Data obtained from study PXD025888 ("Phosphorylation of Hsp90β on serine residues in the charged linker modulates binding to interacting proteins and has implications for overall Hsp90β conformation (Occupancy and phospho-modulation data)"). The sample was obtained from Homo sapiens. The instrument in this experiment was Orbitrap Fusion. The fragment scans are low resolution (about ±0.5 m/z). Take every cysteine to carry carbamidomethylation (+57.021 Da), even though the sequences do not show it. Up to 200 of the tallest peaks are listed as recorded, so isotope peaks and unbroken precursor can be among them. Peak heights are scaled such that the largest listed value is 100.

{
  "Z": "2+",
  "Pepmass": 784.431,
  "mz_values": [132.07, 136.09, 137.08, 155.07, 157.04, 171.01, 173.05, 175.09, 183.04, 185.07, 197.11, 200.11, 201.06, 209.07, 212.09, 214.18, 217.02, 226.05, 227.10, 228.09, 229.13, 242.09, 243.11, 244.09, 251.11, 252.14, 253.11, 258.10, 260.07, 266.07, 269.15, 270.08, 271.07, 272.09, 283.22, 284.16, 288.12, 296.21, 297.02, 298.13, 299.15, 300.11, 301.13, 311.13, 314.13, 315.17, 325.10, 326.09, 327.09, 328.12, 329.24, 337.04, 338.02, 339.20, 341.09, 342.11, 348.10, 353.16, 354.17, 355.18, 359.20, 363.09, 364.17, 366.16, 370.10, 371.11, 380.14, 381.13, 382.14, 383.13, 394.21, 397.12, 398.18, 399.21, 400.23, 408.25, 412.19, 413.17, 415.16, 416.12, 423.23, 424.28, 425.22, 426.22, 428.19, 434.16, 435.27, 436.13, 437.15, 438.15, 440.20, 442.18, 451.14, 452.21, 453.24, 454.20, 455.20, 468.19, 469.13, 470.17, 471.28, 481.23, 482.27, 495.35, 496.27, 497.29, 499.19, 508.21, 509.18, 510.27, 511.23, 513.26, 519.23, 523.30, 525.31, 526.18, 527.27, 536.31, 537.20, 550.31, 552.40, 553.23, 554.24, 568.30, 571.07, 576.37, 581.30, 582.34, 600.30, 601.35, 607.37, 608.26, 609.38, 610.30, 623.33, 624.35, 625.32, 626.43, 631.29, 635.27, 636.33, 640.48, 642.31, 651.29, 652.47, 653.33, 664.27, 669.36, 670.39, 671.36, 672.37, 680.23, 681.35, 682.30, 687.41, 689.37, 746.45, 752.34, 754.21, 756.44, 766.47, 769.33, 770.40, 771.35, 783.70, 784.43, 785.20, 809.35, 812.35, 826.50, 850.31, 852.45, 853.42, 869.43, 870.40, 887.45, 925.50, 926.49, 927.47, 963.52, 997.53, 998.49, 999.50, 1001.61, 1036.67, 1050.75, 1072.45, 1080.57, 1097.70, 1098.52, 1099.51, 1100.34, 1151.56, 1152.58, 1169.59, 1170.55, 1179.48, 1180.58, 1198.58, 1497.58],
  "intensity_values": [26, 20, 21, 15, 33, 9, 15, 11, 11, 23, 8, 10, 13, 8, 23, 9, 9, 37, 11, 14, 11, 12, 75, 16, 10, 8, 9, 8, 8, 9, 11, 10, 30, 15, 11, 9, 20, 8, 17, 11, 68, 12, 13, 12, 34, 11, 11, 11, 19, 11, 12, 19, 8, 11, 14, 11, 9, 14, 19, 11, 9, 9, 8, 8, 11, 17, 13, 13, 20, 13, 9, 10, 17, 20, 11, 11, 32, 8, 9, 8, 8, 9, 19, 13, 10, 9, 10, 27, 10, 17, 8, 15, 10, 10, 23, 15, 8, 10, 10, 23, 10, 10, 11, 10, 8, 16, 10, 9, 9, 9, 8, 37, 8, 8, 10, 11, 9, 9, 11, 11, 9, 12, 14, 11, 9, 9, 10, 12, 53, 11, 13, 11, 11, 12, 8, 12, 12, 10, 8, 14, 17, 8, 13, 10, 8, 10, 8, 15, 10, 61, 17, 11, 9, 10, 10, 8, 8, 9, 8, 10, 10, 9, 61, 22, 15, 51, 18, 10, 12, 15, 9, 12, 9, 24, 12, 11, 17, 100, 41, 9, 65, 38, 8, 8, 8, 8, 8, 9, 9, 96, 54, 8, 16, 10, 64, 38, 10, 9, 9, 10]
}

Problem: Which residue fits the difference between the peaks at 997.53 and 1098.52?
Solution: Spacing 100.99 -> threonine (T), residue mass 101.05.

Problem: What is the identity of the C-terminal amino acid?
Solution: Lysine (K).

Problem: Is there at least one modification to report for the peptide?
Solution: Yes. Modification entry: a heavy SILAC label on K17.

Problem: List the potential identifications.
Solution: GVNQATAGVVASTISGK[Label:13C(6)15N(2)]
How sure: 99%

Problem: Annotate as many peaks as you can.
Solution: y(1)-H2O 137.08, y(1) 155.07, b(2) 157.04, y(2) 212.09, a(3) 243.11, b(3)-H2O 253.11, b(3) 271.07, y(3) 299.15, a(4) 371.11, b(4)-NH3 382.14, y(4)-H2O 394.21, b(4) 399.21, y(4) 412.19, y(4) isotope 413.17, a(5) 442.18, b(5)-H2O 452.21, b(5)-NH3 453.24, b(5) 470.17, y(5) 513.26, b(6)-H2O 553.23, b(6)-NH3 554.24, y(6) 600.30, y(6) isotope 601.35, b(7)-H2O 624.35, b(7) 642.31, y(7)-H2O 653.33, y(7) 671.36, y(7) isotope 672.37, b(8)-NH3 682.30, y(8) 770.40, y(8) isotope 771.35, y(9) 869.43, y(9) isotope 870.40, y(10) 926.49, y(10) isotope 927.47, y(11) 997.53, y(11) isotope 998.49, y(12) 1098.52, y(12) isotope 1099.51, y(13) 1169.59, y(13) isotope 1170.55

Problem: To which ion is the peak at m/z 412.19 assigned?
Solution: The signal at m/z 412.19 corresponds to y(4), namely the last 4 residues (ISGK), charge 1+.

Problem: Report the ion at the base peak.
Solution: The signal at m/z 926.49 corresponds to y(10), namely the last 10 residues (GVVASTISGK), charge 1+.